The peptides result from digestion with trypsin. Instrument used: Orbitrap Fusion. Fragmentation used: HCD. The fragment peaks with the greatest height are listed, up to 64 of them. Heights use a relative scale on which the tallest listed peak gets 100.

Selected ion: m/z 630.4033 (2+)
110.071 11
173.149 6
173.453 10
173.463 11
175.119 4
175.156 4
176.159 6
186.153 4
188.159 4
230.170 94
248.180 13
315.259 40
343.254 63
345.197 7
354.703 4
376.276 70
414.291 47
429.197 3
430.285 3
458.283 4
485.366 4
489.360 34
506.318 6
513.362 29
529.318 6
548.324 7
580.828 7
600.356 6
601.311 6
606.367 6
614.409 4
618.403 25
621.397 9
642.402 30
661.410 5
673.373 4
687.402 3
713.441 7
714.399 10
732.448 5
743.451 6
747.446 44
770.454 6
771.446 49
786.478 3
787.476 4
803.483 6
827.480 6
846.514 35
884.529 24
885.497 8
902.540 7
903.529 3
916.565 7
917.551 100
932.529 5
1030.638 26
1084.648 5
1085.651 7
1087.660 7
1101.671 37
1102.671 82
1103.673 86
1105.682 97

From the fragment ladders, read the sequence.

The precursor appears at m/z 630.4033 with charge 2+; its neutral mass is 1258.792 Da.

y ions: C-terminus first, starting mass water plus a proton (19.018):
y1 376.276: +357.258 = K(+229.16)
y2 489.360: +113.084 = L/I
y3 618.403: +129.043 = E
y4 747.446: +129.043 = E
y5 846.514: +99.068 = V
y6 917.551: +71.037 = A
The whole peptide (MH+) lies 342.25 above the last y ion, matching L/I with the terminal +229.16

Starting from a proton (1.007), the b series reads from the N-terminus:
b1 343.254: +342.247 = L/I with the terminal +229.16
b2 414.291: +71.037 = A
b3 513.362: +99.071 = V
b4 642.402: +129.040 = E
b5 771.446: +129.044 = E
b6 884.529: +113.083 = L/I
What is left from the last b ion to MH+ less water: 357.26 = K(+229.16)

The matched peptide is [TMT6plex]-IAVEEIK[TMT6plex], calculated mass 1258.790 Da. The steps do not tell L from I, so the letters chosen there are not shown by the ladders.

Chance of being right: 99%
Marked peaks: {"whole tag": 230.170, "a1+": 315.259, "b1+": 343.254, "y1+": 376.276, "b2+": 414.291, "AVEE internal": 429.197, "a3+": 485.366, "y2+": 489.360, "b3+": 513.362, "a4+": 614.409, "y3+": 618.403, "parent-H2O++": 621.397, "b4+": 642.402, "a5+": 743.451, "y4+": 747.446, "b5+": 771.446, "y5+": 846.514, "b6+": 884.529, "y6+": 917.551}
Probably co-isolated: [TMT6plex]-DLAALGDK[TMT6plex]/2 at m/z 630.88, with b2+ 458.283, b3+ 529.318, y3+ 548.324, b4+ 600.356, y4+ 661.410, b5+ 713.441, y5+ 732.448, y6+ 803.483, y7+ 916.565